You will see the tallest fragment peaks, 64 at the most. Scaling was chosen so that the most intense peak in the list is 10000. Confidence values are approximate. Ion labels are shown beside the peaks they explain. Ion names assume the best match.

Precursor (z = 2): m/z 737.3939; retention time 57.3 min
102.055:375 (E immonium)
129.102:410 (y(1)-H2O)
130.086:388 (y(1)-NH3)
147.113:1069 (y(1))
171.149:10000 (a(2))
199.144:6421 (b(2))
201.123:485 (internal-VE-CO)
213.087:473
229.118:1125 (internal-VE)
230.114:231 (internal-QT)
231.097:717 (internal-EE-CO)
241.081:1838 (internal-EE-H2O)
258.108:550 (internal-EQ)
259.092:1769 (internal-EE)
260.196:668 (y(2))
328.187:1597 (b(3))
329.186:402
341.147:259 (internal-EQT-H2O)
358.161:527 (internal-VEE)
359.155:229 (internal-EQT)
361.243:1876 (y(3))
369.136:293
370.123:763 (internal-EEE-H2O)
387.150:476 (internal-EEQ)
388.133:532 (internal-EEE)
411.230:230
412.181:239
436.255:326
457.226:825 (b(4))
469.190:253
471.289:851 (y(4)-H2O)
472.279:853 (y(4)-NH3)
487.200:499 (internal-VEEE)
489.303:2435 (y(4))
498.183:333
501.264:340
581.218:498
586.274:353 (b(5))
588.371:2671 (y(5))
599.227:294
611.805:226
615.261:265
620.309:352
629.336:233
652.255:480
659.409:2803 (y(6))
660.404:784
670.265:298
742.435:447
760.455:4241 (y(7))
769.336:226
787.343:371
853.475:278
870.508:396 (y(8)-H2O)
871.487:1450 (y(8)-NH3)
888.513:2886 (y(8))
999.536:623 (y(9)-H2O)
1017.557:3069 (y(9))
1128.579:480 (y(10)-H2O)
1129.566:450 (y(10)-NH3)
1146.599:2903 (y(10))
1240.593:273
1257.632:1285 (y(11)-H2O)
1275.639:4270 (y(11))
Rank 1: VVEEEQTAVQTLK
Conf.: 0.99
Modified residues: none; Elemental formula: C63H108N16O24; Calculated monoisotopic mass: 1472.7722 Da; Mass error: +0.7 ppm; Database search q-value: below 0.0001; Protein's organism: Bacillus atrophaeus; Order taken from the database: none

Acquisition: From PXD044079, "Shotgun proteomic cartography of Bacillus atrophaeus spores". Biological source: Bacillus atrophaeus ATCC 9372. Sample conditions: strain: ATCC 9372; material: spores; extract: SDS-PAGE single band, trypsin digest. Peptides were generated by digestion with trypsin. For these measurements the instrument was Q Exactive HF.